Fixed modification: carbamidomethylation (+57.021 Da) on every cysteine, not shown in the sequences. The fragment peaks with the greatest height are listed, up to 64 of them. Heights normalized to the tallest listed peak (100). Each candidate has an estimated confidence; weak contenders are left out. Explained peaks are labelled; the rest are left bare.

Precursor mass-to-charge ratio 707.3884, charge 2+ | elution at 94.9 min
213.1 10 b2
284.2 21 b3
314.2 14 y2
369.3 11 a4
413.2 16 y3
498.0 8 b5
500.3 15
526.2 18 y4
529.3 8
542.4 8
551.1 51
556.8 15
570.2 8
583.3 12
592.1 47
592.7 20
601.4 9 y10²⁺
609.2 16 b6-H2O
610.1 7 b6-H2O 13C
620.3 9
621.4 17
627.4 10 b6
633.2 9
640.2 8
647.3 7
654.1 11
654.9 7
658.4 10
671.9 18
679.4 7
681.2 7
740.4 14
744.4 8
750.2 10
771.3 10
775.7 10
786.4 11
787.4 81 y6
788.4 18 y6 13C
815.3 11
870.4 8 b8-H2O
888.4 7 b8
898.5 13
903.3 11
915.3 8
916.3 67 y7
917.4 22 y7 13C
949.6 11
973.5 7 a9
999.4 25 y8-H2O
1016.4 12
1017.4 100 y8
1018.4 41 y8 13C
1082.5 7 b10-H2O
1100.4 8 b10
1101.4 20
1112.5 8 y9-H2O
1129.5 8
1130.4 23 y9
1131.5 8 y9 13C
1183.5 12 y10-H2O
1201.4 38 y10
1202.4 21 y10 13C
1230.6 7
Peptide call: VLALTETCLVER(+10.01), probability 0.99
Modifications: a heavy SILAC label on R12
Elemental formula: C54[13C]6H106N12[15N]4O20S
Error: +3.5 ppm
Backbone bonds with an ion: 8 of 11
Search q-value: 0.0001
Protein: DnaJ homolog subfamily C member 13 (DNAJC13, O75165)
Precursor neutral mass: 1412.762 Da
Stretches of unproven order: V1-L2, T7-C8, E11-R12

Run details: The sample originates from Homo sapiens. SILAC-labelled (light/medium/heavy) RPE-1 cells lysed in NP40 buffer; GFP nanotrap immunoisolation; pooled beads eluted in LDS buffer; SDS-PAGE separation; LC-MS/MS on LTQ Orbitrap Velos. Sample details: strain: RPE-1; material: cell lysate; extract: GFP nanotrap immunoprecipitation; silac channels: GFP (light), GFP-SNX3 (medium), GFP-SNX12 (heavy). Proteolysis was carried out with trypsin. The spectra come from LTQ Orbitrap Velos, and fragmentation was by CID. Fragments were measured at unit resolution, so match them within 0.5 m/z.